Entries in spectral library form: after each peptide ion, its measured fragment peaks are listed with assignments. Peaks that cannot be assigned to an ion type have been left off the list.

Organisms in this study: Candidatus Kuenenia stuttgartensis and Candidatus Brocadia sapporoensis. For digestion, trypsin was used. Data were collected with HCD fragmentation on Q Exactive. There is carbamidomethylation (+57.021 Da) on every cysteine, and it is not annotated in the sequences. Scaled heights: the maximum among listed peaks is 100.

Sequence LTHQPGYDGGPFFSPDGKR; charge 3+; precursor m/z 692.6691
155.081(12%) "PG internal"
158.093(6%) "y1-NH3+"
175.120(38%) "y1+"
185.092(7%) "SP internal"
187.145(100%) "a2+"
197.129(6%) "b2-H2O+"
215.140(35%) "b2+"
217.135(26%) "PF-CO internal"
226.119(5%) "QP internal"
230.078(13%) "DGG internal"
239.114(9%) "TH internal"
245.129(11%) "PF internal"
266.126(25%) "HQ internal"
286.662(12%) "y5++"
330.178(7%) "y6++"
334.189(8%) "b3-H2O+"
352.200(10%) "b3+"
360.237(47%) "y3+"
367.171(7%) "THQ internal"
433.174(8%) "PGYD internal"
480.260(21%) "b4+"
525.773(5%) "y9++"
555.290(5%) "y5-NH3+"
572.316(40%) "y5+"
659.351(45%) "y6+"
798.882(6%) "y15++"
799.383(11%) "y15++ 13C"
806.419(39%) "y7+"
953.499(13%) "y8+"
1026.460(18%) "b10+"
1050.534(12%) "y9+"
1164.574(7%) "y11+"
Assignment confidence: probable

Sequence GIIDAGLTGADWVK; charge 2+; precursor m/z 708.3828
129.103(77%) "y1-H2O+"
130.087(22%) "y1-NH3+"
143.119(100%) "a2+"
147.113(38%) "y1+"
159.092(33%) "immonium W"
171.114(57%) "b2+"
242.151(10%) "AGL internal"
244.093(32%) "DAG internal"
246.182(12%) "y2+"
284.198(8%) "b3+"
300.157(8%) "IDA internal"
329.184(15%) "GLTG internal"
345.143(12%) "TGAD internal"
357.179(24%) "IDAG internal"
399.225(7%) "b4+"
430.173(8%) "GADW internal"
432.263(28%) "y3+"
547.291(17%) "y4+"
675.348(23%) "y6+"
776.397(32%) "y7+"
889.490(9%) "y8+"
946.499(28%) "y9+"
1017.548(15%) "y10+"
1132.575(19%) "y11+"
Assignment confidence: confident

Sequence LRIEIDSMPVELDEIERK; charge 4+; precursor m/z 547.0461
253.167(27%) "b2-NH3+"
303.215(26%) "y2+"
326.172(59%) "PVE internal"
358.164(14%) "EID internal"
395.204(27%) "y6++"
409.895(15%) "y10+++"
432.260(22%) "y3+"
439.260(14%) "PVEL internal"
484.329(13%) "a4+"
512.322(76%) "b4+"
516.277(20%) "y8++"
545.344(19%) "y4+"
565.810(17%) "y9++"
614.333(61%) "y10++"
625.410(19%) "b5+"
674.386(30%) "y5+"
740.434(95%) "b6+"
789.417(53%) "y6+"
799.473(18%) "a7+"
809.456(52%) "b7-H2O+"
827.466(100%) "b7+"
902.494(49%) "y7+"
930.516(19%) "a8+"
958.506(16%) "b8+"
1013.534(16%) "y8-H2O+"
1031.539(84%) "y8+"
1130.608(24%) "y9+"
1227.662(13%) "y10+"
Assignment confidence: confident